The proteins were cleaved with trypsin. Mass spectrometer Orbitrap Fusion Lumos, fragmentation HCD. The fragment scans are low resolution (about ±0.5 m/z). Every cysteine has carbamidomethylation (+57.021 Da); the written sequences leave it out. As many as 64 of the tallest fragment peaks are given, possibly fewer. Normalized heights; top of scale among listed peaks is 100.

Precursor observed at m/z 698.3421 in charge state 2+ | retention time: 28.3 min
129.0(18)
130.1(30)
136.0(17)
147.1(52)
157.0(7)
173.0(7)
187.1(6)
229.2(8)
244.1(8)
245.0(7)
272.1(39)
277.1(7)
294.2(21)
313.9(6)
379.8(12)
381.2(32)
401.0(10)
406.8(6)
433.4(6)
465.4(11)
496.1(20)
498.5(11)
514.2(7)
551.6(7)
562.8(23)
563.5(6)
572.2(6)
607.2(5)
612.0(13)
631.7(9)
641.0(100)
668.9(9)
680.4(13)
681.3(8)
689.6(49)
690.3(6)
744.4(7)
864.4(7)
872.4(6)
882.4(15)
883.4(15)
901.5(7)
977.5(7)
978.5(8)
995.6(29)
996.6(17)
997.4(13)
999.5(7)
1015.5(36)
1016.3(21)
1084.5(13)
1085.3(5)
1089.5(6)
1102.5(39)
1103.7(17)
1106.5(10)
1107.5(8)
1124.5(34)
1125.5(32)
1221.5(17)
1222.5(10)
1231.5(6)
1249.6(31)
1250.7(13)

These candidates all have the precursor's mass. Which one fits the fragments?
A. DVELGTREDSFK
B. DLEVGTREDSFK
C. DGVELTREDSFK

The answer is C.

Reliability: 99%
Matched peaks:
- 129.0: y1-H2O
- 130.1: y1-NH3
- 147.1: y1
- 173.0: b2
- 244.1: a3
- 272.1: b3
- 277.1: y2-NH3
- 294.2: y2
- 381.2: y3
- 401.0: b4
- 496.1: y4 or b5-H2O
- 498.5: y8²⁺
- 514.2: b5
- 562.8: y9²⁺
- 607.2: y5-H2O
- 641.0: y11²⁺
- 689.6: precursor-H2O²⁺
- 864.4: y7-H2O
- 872.4: a8
- 882.4: y7
- 977.5: y8-H2O
- 978.5: y8-NH3
- 995.6: y8
- 996.6: y8 iso1
- 1015.5: b9
- 1016.3: b9 iso1
- 1084.5: b10-H2O
- 1085.3: b10-H2O iso1
- 1102.5: b10
- 1103.7: b10 iso1
- 1106.5: y9-H2O
- 1107.5: y9-H2O iso1
- 1124.5: y9
- 1231.5: b11-H2O
- 1249.6: b11
- 1250.7: b11 iso1